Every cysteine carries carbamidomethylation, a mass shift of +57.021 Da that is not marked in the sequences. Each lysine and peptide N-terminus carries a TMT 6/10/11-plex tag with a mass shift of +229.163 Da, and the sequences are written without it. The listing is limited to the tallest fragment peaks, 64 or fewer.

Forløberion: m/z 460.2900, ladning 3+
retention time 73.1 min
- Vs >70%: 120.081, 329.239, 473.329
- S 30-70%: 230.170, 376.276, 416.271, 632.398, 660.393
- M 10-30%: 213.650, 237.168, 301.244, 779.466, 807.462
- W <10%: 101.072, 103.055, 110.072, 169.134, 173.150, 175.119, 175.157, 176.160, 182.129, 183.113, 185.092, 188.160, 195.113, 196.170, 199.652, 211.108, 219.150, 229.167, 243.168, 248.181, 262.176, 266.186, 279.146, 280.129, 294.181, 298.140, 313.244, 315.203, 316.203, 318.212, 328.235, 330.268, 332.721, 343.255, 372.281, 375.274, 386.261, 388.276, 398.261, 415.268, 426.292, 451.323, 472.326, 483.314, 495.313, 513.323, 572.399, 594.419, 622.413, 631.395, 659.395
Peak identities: 376.276 y1; 473.329 y2; 237.168 y2^2; 572.399 y3; 329.239 b1; 416.271 b2; 513.323 b3; 660.393 b4; 807.462 b5; 398.261 b2-H2O; 495.313 b3-H2O; 301.244 a1; 388.276 a2; 632.398 a4; 779.466 a5; 185.092 internal-SP; 120.081 Imm-F; 230.170 whole tag
Possible identities: {"VSPFFVPK": 0.99}
Chemical formula: C63[13C]8H109N11[15N]2O14 | Theoretical neutral mass: 1377.8426 Da | Share of listed intensity explained: 80% | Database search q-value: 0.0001

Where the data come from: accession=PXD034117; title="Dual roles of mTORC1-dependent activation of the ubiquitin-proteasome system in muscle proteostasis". The sample comes from Mus musculus. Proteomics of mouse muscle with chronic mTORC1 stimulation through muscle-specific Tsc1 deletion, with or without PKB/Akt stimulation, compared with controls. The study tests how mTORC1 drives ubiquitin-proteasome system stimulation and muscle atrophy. The sample: material: skeletal muscle. The proteins had been digested by trypsin. For these measurements the instrument was Q Exactive HF.